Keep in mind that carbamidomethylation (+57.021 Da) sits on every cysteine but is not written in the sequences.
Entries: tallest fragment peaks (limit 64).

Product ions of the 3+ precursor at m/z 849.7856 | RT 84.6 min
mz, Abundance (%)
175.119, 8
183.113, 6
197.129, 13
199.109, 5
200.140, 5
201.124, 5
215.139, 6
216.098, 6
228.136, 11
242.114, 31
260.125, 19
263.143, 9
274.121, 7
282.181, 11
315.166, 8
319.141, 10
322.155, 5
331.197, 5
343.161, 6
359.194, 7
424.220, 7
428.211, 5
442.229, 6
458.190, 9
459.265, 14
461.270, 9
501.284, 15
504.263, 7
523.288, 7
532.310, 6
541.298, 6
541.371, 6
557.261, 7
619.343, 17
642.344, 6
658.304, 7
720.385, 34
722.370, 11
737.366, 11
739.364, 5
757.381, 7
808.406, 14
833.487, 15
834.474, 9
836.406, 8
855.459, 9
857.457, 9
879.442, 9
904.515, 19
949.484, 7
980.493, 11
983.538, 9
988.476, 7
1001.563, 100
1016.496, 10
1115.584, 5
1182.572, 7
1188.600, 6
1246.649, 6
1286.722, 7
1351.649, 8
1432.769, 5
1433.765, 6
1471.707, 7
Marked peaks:
ion	m/z
y4+	461.270
y5+	532.310
y6+	619.343
y7+	720.385
y8+	833.487
y9+	904.515
y10+	1001.563
y10++	501.284
y14+	1432.769
b3+	260.125
b4+	359.194
b10+	1016.496
y10-H2O+	983.538
b3-H2O+	242.114
b5-H2O+	428.211
b6-H2O+	541.298
a4+	331.197
SI-H2O internal	183.113
LT-H2O internal	197.129
IN-CO internal	200.140
SI internal	201.124
LT internal	215.139
TN internal	216.098
IN internal	228.136
LPA internal	282.181
SIN internal	315.166
FGN internal	319.141
NLD internal	343.161
NLDD internal	458.190
y14+ M+1	1433.765
Peptide: STAVSINLDDVFGNLPALTSATNVK
Probability: 0.90
Mods: none
Elemental formula: C111H183N29O39
Error: +4.8 ppm
Matched intensity: 61%
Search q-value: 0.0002
Neutral mass: 2546.335 Da
Order taken from the database: S1-A3, S5-D10, F12-L15, T22-K25

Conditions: The digestion used trypsin. Fragmentation type: HCD.